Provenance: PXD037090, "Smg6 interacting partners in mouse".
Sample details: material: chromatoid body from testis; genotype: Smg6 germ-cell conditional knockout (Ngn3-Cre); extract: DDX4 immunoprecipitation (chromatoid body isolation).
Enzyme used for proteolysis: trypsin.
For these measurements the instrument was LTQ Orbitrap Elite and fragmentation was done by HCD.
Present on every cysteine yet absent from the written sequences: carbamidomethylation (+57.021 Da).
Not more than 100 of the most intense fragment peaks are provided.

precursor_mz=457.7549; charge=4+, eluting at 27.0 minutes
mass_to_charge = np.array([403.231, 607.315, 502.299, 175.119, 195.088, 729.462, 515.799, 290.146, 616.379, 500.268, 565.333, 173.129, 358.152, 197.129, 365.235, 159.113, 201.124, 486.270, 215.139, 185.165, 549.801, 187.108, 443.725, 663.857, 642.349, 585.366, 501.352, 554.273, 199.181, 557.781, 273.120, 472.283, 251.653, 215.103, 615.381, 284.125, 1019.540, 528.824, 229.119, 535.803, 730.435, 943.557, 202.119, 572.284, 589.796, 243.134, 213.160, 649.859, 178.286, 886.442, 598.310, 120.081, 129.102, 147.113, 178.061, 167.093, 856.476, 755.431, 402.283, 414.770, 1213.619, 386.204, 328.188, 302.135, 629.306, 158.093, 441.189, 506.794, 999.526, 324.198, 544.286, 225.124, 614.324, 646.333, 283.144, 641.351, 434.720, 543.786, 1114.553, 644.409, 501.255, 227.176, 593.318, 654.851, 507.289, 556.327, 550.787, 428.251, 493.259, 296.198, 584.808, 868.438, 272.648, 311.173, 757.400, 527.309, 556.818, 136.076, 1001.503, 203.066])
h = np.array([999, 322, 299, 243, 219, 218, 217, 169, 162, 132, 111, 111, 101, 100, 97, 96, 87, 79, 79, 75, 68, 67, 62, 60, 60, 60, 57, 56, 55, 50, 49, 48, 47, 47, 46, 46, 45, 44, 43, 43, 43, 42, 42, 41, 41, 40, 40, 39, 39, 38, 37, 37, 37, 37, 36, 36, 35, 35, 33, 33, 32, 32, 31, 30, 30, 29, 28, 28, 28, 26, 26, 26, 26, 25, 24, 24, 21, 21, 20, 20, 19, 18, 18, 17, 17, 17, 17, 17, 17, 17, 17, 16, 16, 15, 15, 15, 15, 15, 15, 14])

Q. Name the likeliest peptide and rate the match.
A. GHYTIGKEIVDLVLDR, confident

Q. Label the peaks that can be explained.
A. 136.076 imm(Y); 158.093 y1-NH3; 167.093 a2; 175.119 y1; 185.165 IV-CO internal; 187.108 VD-CO internal; 195.088 b2; 197.129 TI-H2O internal; 201.124 DL-CO internal; 202.119 y3^2; 213.160 IV internal; 215.103 VD internal; 215.139 TI internal; 225.124 EI-H2O internal; 229.119 DL internal; 243.134 EI internal; 251.653 y4^2; 273.120 y2-NH3; 290.146 y2; 328.188 IVD internal; 358.152 b3; 386.204 y3-NH3; 403.231 y3; 428.251 IGKE internal; 434.720 b8-H2O^2; 441.189 b4-H2O; 443.725 b8^2; 500.268 b9^2; 502.299 y4; 544.286 a5; 549.801 b10^2; 554.273 b5-H2O; 572.284 b5; 598.310 b11-H2O^2; 607.315 b11^2; 615.381 y5; 629.306 b6; 654.851 b12-H2O^2; 663.857 b12^2; 757.400 b7; 868.438 b8-H2O; 886.442 b8; 999.526 b9; 1213.619 b11

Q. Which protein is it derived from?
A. Tubulin alpha-3 chain (Tuba3a, P05214), residues 106 to 121.

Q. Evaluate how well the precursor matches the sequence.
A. Since the calculated m/z is 457.7545, the error works out to +0.8 ppm.

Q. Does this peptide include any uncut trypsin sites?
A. 1 in total, after K7.